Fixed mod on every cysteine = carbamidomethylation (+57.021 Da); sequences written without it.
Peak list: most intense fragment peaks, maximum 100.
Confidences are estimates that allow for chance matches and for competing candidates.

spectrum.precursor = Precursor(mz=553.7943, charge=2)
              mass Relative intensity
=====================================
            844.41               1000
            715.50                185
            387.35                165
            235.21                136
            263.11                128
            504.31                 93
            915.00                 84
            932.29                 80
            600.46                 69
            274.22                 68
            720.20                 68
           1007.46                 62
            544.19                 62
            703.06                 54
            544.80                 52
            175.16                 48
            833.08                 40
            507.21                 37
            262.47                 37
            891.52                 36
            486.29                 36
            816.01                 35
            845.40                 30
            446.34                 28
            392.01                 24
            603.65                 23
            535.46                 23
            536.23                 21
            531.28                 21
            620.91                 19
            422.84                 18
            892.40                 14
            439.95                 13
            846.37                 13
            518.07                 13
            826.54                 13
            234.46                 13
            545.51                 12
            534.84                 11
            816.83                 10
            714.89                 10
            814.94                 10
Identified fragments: 175.16 (y1), 235.21 (a2), 263.11 (b2), 274.22 (y2), 387.35 (y3), 392.01 (b3), 486.29 (y4), 504.31 (y8++), 507.21 (b4), 544.80 (p-H2O++), 600.46 (y5), 715.50 (y6), 720.20 (b6), 844.41 (y7), 845.40 (y7 iso1), 932.29 (b8), 1007.46 (y8)
Leading candidate: VYEDNVLVR (99%)
PTMs: none | Molecular formula: C49H79N13O16 | Calculated mass: 1105.5768 Da | Mass error: -2.5 ppm | Matched intensity: 78% | Backbone bonds with an ion: 8 of 8 | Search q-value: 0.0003 | Order taken from the database: none

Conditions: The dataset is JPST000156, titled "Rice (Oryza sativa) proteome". Species: Oryza sativa. Sample details: material: undifferentiated cultured cells; extract: tryptic digest; fraction: IEF fraction 1. Proteins were cut into peptides with trypsin. Mass spectrometer used: LTQ Orbitrap. Fragment masses are of low resolution, good to about 0.5 m/z.